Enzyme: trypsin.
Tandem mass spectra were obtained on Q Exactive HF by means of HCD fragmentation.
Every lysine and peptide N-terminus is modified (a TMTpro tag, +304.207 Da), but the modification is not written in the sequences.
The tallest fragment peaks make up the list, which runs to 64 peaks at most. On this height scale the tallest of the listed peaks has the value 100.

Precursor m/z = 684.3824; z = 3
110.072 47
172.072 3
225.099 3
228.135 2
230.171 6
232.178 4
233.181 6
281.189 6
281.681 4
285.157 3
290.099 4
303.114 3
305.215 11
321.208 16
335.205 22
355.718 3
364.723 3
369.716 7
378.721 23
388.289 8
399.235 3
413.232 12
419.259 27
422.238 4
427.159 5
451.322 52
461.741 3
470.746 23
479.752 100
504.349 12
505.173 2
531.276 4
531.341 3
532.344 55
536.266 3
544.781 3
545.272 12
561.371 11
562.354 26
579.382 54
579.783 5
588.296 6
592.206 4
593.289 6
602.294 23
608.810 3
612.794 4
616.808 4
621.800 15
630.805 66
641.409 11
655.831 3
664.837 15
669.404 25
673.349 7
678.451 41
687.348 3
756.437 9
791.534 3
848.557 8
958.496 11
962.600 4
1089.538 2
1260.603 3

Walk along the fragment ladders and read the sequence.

The precursor sits at m/z 684.3824 with charge 3+, so the neutral mass is 2050.125 Da.

y ions in order from the C-terminus, measured from water plus a proton (19.018):
y1 451.322: +432.304 = K(+304.21)
y2 579.382: +128.060 = Q
y3 678.451: +99.069 = V
y4 791.534: +113.083 = L/I
y5 848.557: +57.023 = G
y6 962.600: +114.043 = N
Beyond the last y ion, up to the whole peptide (MH+): 1088.53 = an unresolved gap

b series read N-terminus first; origin at a proton (1.007):
b1 419.259: +418.252 = N with the terminal +304.21
b2 532.344: +113.085 = L/I
b3 669.404: +137.060 = H
b4 756.437: +87.033 = S
b6 958.496: +202.059 = tentatively A + M, or C + V, or D + S, order unknown
b7 1089.538: +131.042 = M
b9 1260.603: +171.065 = tentatively G + N, order unknown

What the steps support is NLHS(202.059 Da)MNGLVQK; they leave the rest open. Mass does not tell L from I, so L stands for either.

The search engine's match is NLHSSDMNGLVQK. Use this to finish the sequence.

SD weighs 202.059, for the gap of 202.059.
The peptide's calculated mass is 2050.113 Da.

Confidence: 99%
Fragment ions: 479.752 is b6++; 630.805 is b9++; 532.344 is b2; 579.382 is y2; 451.322 is y1; 110.072 is immonium H; 678.451 is y3; 419.259 is b1; 562.354 is y2-NH3; 669.404 is b3; 602.294 is b8++; 378.721 is b4++; 470.746 is b6-H2O++; 335.205 is b3++; 621.800 is b9-H2O++; 545.272 is b7++; 504.349 is a2; 413.232 is b5-H2O++; 305.215 is intact tag; 958.496 is b6; 641.409 is a3; 561.371 is y2-H2O; 756.437 is b4; 848.557 is y5; 369.716 is b4-H2O++; 593.289 is b8-H2O++; 427.159 is HSSD internal; 422.238 is b5++; 290.099 is SSD internal; 281.681 is y2-NH3++; 962.600 is y6; 303.114 is MNG internal; 1260.603 is b9; 172.072 is NG internal; 285.157 is NGL internal; 225.099 is HS internal; 536.266 is b7-H2O++; 791.534 is y4; 687.348 is b10++; 228.135 is VQ internal; 1089.538 is b7